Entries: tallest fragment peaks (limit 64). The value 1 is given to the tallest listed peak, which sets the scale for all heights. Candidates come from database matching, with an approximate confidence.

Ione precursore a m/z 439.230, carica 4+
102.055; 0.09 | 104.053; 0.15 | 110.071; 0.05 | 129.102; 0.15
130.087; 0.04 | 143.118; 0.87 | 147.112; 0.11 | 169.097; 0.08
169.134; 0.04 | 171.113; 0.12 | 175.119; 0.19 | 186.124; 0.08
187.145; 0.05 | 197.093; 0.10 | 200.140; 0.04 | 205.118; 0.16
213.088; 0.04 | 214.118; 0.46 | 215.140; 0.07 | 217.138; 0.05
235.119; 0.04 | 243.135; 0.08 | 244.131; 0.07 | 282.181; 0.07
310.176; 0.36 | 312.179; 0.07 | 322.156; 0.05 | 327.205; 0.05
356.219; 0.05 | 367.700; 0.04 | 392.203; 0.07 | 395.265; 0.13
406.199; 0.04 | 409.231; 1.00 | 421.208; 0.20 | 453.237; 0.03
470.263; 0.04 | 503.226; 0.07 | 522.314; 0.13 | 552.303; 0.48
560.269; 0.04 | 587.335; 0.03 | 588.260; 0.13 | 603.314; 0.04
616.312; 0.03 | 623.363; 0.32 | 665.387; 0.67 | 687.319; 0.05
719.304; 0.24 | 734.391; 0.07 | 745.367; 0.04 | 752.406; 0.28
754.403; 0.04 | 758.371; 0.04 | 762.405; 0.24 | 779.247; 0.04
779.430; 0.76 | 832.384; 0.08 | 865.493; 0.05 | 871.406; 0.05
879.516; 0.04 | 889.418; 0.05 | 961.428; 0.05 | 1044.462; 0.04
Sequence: GITDKDGAMIETIPHR (confidence 0.99)
Formula: C74H124N22O25S
Cleavages seen: 10 of 15
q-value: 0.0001
Species: Akkermansia muciniphila
Neutral mass: 1752.891 Da
Order not fixed by the main ion series: G1-I2, T3-G7
Matched peaks:
102.055; 0.09 imm E | 104.053; 0.15 imm M | 110.071; 0.05 imm H | 129.102; 0.15 ?
130.087; 0.04 ? | 143.118; 0.87 a2 | 147.112; 0.11 ? | 169.097; 0.08 ?
169.134; 0.04 ? | 171.113; 0.12 b2 | 175.119; 0.19 y1 | 186.124; 0.08 ?
187.145; 0.05 ? | 197.093; 0.10 ? | 200.140; 0.04 ? | 205.118; 0.16 y3++
213.088; 0.04 ? | 214.118; 0.46 ? | 215.140; 0.07 ? | 217.138; 0.05 ?
235.119; 0.04 ? | 243.135; 0.08 ? | 244.131; 0.07 ? | 282.181; 0.07 ?
310.176; 0.36 ? | 312.179; 0.07 y2 | 322.156; 0.05 ? | 327.205; 0.05 ?
356.219; 0.05 ? | 367.700; 0.04 y6-H2O++ | 392.203; 0.07 y3-NH3 | 395.265; 0.13 ?
406.199; 0.04 ? | 409.231; 1.00 y3 | 421.208; 0.20 ? | 453.237; 0.03 ?
470.263; 0.04 ? | 503.226; 0.07 ? | 522.314; 0.13 y4 | 552.303; 0.48 ?
560.269; 0.04 ? | 587.335; 0.03 ? | 588.260; 0.13 ? | 603.314; 0.04 ?
616.312; 0.03 ? | 623.363; 0.32 y5 | 665.387; 0.67 ? | 687.319; 0.05 b7
719.304; 0.24 ? | 734.391; 0.07 y6-H2O | 745.367; 0.04 ? | 752.406; 0.28 y6
754.403; 0.04 ? | 758.371; 0.04 b8 | 762.405; 0.24 ? | 779.247; 0.04 ?
779.430; 0.76 ? | 832.384; 0.08 ? | 865.493; 0.05 y7 | 871.406; 0.05 b9-H2O
879.516; 0.04 ? | 889.418; 0.05 b9 | 961.428; 0.05 ? | 1044.462; 0.04 ?
Probable co-eluting peptide: VNIIEYK (2+), giving y1 147.112, b2 214.118, y2 310.176, b3 327.205, y4 552.303, y5 665.387, y6 779.430

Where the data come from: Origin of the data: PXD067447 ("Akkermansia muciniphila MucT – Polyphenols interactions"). Biological source: Akkermansia muciniphila ATCC BAA-835. Experimental condition: strain: MucT (ATCC BAA-835); material: cells; medium: basal medium; treatment: vehicle control; time: 12 h. The proteins were cleaved with trypsin. Acquired on Orbitrap Exploris 480 with HCD.